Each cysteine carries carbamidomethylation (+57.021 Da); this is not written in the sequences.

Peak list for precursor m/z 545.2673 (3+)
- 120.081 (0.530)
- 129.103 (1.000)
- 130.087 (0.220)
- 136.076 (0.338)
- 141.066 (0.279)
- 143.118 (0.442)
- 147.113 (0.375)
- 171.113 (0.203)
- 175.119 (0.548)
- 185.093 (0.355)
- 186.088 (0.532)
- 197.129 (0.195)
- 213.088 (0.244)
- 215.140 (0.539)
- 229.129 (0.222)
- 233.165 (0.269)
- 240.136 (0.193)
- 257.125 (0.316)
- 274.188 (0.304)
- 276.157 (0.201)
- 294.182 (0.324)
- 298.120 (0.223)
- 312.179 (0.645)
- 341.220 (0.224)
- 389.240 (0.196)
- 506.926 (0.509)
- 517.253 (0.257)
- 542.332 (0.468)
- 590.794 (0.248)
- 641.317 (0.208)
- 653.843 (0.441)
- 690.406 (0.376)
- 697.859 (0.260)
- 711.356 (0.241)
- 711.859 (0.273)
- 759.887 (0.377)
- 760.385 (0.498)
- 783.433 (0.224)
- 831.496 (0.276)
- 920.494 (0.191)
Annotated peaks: y1 +K 147.113; y2 +E 276.157; y3 +L 389.240; y7 783.433; y8 +H 920.494; y12++ 653.843; y13++ +D 711.356; y14++ +P 759.887; y14+++ 506.926; b2 +DP 213.088; y1-H2O 129.103; y1-NH3 130.087; a2 185.093; y13++ iso1 711.859; y14++ iso1 760.385
ID: DPDSGLEHSAHVLEK
P(correct): 0.99
PTMs: none
Calculated monoisotopic mass: 1632.7744 Da
Mass error: +3.5 ppm
Matched intensity: 39%
Source protein: Poly [ADP-ribose] polymerase 1 (PARP1, P09874)
Residues: 534-548
Protein's organism: Homo sapiens

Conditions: The specimen is from Homo sapiens. Recorded for this sample: treatment: SP1 motif DNA; method: label-free; reduction/alkylation: DTT and iodoacetamide. MS2 fragmentation method: HCD.